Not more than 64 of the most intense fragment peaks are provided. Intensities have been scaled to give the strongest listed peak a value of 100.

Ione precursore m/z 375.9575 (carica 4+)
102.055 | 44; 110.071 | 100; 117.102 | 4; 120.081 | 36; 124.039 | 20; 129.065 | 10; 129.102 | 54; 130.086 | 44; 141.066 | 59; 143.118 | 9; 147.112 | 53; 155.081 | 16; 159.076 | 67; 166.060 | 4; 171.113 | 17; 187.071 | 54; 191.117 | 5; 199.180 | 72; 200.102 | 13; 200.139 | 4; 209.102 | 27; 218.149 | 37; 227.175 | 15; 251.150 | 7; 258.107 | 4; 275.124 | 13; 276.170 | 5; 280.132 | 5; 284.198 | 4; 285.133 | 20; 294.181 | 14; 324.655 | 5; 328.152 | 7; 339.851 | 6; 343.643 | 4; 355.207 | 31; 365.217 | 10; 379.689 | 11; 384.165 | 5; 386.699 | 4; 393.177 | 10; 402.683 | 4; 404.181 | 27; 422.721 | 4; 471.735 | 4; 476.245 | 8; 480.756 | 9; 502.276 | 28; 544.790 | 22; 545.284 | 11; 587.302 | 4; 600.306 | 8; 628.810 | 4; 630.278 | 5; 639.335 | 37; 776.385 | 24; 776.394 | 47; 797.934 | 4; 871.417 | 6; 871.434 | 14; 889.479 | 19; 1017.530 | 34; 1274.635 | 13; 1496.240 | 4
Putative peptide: ILGEAGAIHHFHAK 99%
Theoretical neutral mass: 1499.7997 Da; Backbone bonds with an ion: 12 of 13; Measured neutral mass: 1499.801 Da; Order not fixed by the main ion series: none
Peak identities:
110.07 immonium H
199.18 a2
159.08 int. GE-CO
187.07 int. GE
129.10 y1-H2O
147.11 y1
776.39 y6
130.09 y1-NH3
102.06 immonium E
218.15 y2
639.34 y5
120.08 immonium F
1017.53 y9
355.21 y3
502.28 y4
209.10 int. HA
544.79 y10++
285.13 int. HF
889.48 y7
171.11 int. LG
227.18 b2
200.10 int. AGA
275.12 int. HH
1274.64 y12
129.07 int. AG
143.12 int. LG-CO
480.76 y8++
600.31 y11-H2O++
251.15 int. IH
339.85 y9+++
628.81 y12-H2O++
200.14 y2-H2O
284.20 b3
258.11 int. GEA

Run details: Proteolysis: trypsin. Measured on Q Exactive. Where isotope peaks gave a fragment's charge, it was converted to its singly charged m/z.